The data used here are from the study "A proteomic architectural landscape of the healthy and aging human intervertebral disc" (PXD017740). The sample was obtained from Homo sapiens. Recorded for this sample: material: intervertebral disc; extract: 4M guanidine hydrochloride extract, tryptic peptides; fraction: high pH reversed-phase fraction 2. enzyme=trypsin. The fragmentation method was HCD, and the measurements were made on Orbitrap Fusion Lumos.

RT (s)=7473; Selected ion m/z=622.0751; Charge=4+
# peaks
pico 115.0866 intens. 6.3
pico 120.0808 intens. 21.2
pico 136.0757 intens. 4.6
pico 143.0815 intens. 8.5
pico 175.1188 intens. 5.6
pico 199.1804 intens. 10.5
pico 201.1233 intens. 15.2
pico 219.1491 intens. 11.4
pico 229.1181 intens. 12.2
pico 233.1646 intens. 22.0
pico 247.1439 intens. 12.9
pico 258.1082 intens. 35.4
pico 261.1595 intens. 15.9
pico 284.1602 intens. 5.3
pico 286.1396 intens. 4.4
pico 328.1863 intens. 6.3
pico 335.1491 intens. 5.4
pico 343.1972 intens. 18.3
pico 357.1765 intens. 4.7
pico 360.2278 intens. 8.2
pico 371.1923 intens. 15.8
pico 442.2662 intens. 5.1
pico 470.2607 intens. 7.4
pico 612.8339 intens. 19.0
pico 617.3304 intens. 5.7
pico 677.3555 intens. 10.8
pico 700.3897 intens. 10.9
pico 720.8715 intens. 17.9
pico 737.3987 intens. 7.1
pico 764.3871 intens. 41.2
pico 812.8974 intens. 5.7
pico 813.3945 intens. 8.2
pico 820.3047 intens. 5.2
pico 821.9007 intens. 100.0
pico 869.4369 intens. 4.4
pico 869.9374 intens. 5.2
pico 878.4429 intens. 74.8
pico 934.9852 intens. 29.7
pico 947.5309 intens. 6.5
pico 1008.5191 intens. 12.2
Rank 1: AADIVFLIDSSEGVRPDGFAHIR (confidence 99%)
Elemental formula: C111H173N31O34
Theoretical neutral mass: 2484.2761 Da
Intensity explained: 92%
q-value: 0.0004
Organism: Homo sapiens
Specificity: one end was not made by the enzyme
Residues the ladder does not order: G13-D17, G18-I22
Interpreted peaks:
115.09: a2
120.08: immonium F
143.08: b2
175.12: y1
201.12: int(DI-CO)
219.15: int(VF-CO)
229.12: int(DI)
233.16: int(FL-CO)
247.14: int(VF)
258.11: b3
261.16: int(FL)
286.14: int(EGV)
328.19: int(DIV)
343.20: a4
360.23: int(IVF)
371.19: b4
442.27: a5
470.26: b5
612.83: y11 2+
617.33: b6
677.36: y12 2+
700.39: y6
720.87: y13 2+
764.39: y14 2+
812.90: y15-H2O 2+
813.39: y15-NH3 2+
821.90: y15 2+
869.44: y16-H2O 2+
869.94: y16-NH3 2+
878.44: y16 2+
934.99: y17 2+
1008.52: y18 2+